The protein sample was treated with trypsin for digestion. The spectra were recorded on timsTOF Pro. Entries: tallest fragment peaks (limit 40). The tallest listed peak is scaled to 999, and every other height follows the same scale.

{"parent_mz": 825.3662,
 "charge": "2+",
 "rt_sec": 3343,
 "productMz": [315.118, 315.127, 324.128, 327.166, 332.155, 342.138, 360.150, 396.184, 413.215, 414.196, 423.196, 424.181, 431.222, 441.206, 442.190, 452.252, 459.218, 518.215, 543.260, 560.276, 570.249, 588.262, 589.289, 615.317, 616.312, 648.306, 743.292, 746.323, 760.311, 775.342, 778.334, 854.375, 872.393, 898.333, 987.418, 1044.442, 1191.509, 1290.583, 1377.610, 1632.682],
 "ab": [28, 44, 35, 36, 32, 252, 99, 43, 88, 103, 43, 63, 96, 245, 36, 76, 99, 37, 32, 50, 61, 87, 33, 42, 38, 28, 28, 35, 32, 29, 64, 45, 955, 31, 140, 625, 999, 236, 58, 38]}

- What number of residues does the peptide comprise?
  The peptide has 15 residues.

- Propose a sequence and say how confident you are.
  #1 ASNSVFGDPC(+57.02)YGTFK (prob. 0.99)

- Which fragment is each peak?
  1191.509 [y10+], 872.393 [y7+], 1044.442 [y9+], 342.138 [b4-H2O+], 441.206 [b5-H2O+], 1290.583 [y11+], 987.418 [y8+], 360.150 [b4+], 459.218 [b5+], 431.222 [a5+], 452.252 [y4+], 778.334 [b8+], 1377.610 [y12+], 615.317 [y5+], 442.190 [b5-NH3+], 746.323 [y13++], 332.155 [a4+], 775.342 [y6+]

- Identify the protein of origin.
  L-rhamnose-binding lectin SML-like (LOC116040852, A0A8C9X4B0, Sander lucioperca), residues 192 to 206.

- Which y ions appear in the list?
  y4, y5, y6, y7, y8, y9, y10, y11, y12 and y13.

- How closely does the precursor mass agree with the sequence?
  m/z (calc) = 825.3669; error = -0.8 ppm.

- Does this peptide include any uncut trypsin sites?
  No.